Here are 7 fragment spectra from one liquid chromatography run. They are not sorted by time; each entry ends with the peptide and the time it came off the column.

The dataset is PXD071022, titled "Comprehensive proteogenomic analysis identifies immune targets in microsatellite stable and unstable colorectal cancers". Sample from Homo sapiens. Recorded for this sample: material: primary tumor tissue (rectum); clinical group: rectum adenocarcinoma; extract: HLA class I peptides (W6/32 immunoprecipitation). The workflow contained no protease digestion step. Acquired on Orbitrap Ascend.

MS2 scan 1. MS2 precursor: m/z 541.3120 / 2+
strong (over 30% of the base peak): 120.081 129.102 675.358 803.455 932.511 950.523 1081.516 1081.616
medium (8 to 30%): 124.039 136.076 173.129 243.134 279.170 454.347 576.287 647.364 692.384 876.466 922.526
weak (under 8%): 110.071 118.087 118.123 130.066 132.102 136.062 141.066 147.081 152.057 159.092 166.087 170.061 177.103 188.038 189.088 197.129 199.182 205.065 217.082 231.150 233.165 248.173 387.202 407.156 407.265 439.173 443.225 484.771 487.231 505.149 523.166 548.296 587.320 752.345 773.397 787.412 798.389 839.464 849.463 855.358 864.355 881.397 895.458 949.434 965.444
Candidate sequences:
- ARGQYVKFL 0.98
Fragment matches: {"precursor": 1081.616, "b8": 950.523, "b6": 675.358, "b7": 803.455, "imm(F)": 120.081, "b8-H2O": 932.511, "a6": 647.364, "y2": 279.170, "b5": 576.287, "a8": 922.526, "imm(Y)": 136.076, "y3": 407.265, "a5": 548.296, "y1": 132.102}
Eluted at 65.7 min

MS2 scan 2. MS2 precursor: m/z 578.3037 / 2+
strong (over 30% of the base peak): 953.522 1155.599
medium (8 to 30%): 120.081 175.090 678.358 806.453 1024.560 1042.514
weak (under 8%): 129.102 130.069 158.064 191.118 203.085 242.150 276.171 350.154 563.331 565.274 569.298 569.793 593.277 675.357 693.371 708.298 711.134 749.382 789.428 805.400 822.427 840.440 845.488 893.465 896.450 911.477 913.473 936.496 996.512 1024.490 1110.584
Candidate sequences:
- MAFKDRFQL 0.99
Fragment matches: {"precursor": 1155.599, "y7": 953.522, "y6": 806.453, "y8": 1024.560, "y5": 678.358, "imm(F)": 120.081, "a2": 175.090, "y7-NH3": 936.496, "b2": 203.085, "y4": 563.331, "y6-NH3": 789.428, "internal-FK": 276.171, "precursor-NH3++": 569.793, "b3": 350.154, "b7": 896.450, "precursor-H2O++": 569.298, "y2-H2O": 242.150, "b5": 593.277, "b6": 749.382}
Eluted at 79.4 min

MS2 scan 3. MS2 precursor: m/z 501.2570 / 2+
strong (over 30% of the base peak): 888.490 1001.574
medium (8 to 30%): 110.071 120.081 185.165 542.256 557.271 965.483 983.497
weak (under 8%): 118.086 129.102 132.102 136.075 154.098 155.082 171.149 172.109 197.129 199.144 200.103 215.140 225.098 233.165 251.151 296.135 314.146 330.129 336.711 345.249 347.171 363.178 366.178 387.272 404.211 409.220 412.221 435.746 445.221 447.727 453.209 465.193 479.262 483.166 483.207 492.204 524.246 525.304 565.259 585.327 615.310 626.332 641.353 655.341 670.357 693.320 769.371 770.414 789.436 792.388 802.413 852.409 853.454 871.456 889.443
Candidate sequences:
- QAFIDLHSA 0.99
Fragment matches: {"imm(F)": 120.081, "y5": 542.256, "b5-H2O": 557.271, "imm(H)": 110.071, "y3": 314.146, "b6-H2O": 670.357, "y6": 655.341, "y7": 802.413, "internal-DLH": 366.178, "b7-H2O++": 404.211, "y5-H2O": 524.246, "b8-H2O++": 447.727, "internal-DLHS": 453.209, "y4-H2O": 409.220, "a2": 172.109, "b2": 200.103, "y3-H2O": 296.135, "b3": 347.171, "internal-IDLH": 479.262}
Eluted at 69.3 min

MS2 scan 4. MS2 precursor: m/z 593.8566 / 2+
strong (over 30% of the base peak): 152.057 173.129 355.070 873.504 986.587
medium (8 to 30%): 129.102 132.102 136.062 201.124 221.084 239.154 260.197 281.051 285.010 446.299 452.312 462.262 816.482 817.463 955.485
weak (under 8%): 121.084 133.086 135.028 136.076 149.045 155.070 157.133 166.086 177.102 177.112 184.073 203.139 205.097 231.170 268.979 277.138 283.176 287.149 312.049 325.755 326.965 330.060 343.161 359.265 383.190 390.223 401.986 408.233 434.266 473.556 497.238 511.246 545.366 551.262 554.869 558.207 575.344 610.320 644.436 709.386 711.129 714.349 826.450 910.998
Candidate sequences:
- SLLGGDVVSVKL 0.99
Fragment matches: {"y10": 986.587, "y9": 873.504, "a2": 173.129, "b2": 201.124, "y4": 446.299, "y8": 816.482, "y2": 260.197, "y1": 132.102, "y6": 644.436, "y5": 545.366, "internal-LGGD": 343.161, "y3": 359.265}
Eluted at 98.8 min

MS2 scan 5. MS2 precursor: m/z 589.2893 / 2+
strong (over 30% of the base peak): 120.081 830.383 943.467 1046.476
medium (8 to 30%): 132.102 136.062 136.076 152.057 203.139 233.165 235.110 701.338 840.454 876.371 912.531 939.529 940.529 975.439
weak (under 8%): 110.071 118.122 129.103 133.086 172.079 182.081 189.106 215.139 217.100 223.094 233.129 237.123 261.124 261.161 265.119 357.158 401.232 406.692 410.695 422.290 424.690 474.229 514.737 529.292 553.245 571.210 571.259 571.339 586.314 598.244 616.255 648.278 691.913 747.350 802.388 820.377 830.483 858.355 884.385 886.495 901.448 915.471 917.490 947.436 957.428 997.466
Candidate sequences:
- RLMQGDEICL 0.99
Fragment matches: {"b7": 830.383, "b9": 1046.476, "b8": 943.467, "b6": 701.338, "y2": 235.110, "y1": 132.102, "a7": 802.388, "a8": 915.471, "b3": 401.232, "b5": 586.314, "b9-H2O++": 514.737, "b4": 529.292, "b7-H2O++": 406.692, "y2-H2O": 217.100}
Eluted at 83.2 min

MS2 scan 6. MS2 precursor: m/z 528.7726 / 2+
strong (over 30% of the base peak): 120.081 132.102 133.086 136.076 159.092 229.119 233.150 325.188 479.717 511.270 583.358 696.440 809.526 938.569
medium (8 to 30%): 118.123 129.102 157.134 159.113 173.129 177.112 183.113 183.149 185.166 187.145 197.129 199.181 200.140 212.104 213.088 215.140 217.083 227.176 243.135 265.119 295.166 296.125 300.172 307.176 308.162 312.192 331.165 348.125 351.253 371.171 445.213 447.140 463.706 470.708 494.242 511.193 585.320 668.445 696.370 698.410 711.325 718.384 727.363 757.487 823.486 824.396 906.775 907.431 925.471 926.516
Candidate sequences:
- NPLWPDTTL 0.99
Fragment matches: {"y1": 132.102, "b3": 325.188, "b4": 511.270, "y2": 233.150, "imm(W)": 159.092, "b8-H2O": 907.431, "y2-H2O": 215.140, "b2": 212.104, "b4-NH3": 494.242, "b7": 824.396, "b3-H2O": 307.176, "b3-NH3": 308.162}
Eluted at 105.3 min

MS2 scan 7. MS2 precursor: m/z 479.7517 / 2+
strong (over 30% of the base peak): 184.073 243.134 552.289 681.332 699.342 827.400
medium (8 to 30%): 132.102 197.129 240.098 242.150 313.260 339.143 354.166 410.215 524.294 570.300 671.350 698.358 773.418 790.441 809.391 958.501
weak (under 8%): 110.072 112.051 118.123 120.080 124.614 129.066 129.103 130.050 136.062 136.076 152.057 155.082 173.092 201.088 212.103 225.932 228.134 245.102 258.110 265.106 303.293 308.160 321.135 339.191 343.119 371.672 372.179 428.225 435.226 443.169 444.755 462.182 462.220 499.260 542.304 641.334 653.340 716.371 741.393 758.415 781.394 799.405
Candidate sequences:
- EAARAAEQL 0.99
Fragment matches: {"b6-H2O": 552.289, "b7-H2O": 681.332, "b7": 699.342, "b8": 827.400, "y2-NH3": 243.134, "b8-H2O": 809.391, "b4-H2O": 410.215, "y2-H2O": 242.150, "a7": 671.350, "b6": 570.300, "internal-EQ-H2O": 240.098, "y1": 132.102, "precursor": 958.501, "y7": 758.415, "a8": 799.405, "a2": 173.092, "b4": 428.225, "y7-NH3": 741.393, "b2": 201.088, "y3-NH3": 372.179, "b5": 499.260, "a6": 542.304, "internal-EQ": 258.110}
Eluted at 29.8 min